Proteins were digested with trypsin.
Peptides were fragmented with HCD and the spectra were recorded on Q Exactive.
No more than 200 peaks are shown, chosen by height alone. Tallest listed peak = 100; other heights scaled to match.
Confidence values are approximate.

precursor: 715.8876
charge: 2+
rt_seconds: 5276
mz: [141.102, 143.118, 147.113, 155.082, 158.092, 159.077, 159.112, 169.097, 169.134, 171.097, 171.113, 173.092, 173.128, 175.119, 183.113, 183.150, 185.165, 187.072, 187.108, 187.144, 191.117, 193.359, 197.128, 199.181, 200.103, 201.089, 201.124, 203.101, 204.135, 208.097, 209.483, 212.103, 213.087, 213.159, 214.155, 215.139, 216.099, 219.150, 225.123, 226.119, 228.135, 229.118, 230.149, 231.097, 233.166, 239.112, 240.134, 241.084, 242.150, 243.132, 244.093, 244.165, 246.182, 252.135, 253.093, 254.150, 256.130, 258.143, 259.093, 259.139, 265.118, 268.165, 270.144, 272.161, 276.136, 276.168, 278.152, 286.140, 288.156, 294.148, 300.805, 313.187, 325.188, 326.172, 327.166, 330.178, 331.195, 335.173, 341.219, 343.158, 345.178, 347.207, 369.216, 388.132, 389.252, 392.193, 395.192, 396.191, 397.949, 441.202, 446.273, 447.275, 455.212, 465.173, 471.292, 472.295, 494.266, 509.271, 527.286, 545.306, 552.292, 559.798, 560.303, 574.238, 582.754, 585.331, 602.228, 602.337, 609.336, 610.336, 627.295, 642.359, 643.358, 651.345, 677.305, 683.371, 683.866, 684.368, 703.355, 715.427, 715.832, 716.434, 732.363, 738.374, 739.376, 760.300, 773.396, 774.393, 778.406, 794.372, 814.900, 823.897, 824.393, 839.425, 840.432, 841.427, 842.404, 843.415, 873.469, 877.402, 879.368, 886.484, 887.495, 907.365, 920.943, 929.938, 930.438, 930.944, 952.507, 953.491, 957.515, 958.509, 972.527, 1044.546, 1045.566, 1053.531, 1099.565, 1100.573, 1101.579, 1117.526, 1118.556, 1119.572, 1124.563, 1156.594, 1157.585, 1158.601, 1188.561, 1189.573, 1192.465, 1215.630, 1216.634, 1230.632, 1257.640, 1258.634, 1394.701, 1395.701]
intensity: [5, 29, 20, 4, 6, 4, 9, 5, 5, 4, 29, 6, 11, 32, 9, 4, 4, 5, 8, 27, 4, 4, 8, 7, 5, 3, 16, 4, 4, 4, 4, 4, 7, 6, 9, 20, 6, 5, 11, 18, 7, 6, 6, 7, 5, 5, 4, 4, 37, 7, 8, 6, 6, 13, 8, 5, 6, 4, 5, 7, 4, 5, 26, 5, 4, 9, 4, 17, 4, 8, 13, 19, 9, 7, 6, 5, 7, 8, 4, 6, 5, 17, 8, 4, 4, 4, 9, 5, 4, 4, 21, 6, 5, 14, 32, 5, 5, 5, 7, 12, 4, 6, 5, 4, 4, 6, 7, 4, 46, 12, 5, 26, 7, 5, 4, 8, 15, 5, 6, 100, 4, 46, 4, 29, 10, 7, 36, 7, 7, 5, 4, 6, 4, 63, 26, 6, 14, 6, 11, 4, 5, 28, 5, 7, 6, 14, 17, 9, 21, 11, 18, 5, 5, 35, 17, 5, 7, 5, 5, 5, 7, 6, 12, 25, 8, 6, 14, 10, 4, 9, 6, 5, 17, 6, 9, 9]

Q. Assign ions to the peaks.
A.
147.113	y1
246.182	y2
471.292	y4
585.331	y5
642.359	y6
773.396	y7
886.484	y8
957.515	y9
1044.546	y10
1230.632	y12
201.124	b2
288.156	b3
183.113	b2-18
270.144	b3-18
369.216	b4-18
527.286	b6-18
173.128	a2
240.134	int VSA-18
254.150	int SAI-18
258.143	int VSA
272.161	int SAI
325.188	int PQV
345.178	int SVSA
472.295	y4 M+1
643.358	y6 M+1
774.393	y7 M+1
887.495	y8 M+1

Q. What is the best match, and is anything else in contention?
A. LSSVSAIMGNPQVK, almost certain, 99%

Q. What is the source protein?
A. Globin a1 (Hbb-b1, Q62669), residues 49 to 62 (other genes whose proteins hold it: 2).

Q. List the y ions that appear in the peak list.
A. y1, y2, y4, y5, y6, y7, y8, y9, y10 and y12.

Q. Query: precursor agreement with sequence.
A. By calculation the m/z is 715.8872, which means an error of +0.5 ppm.

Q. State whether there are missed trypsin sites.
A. Zero.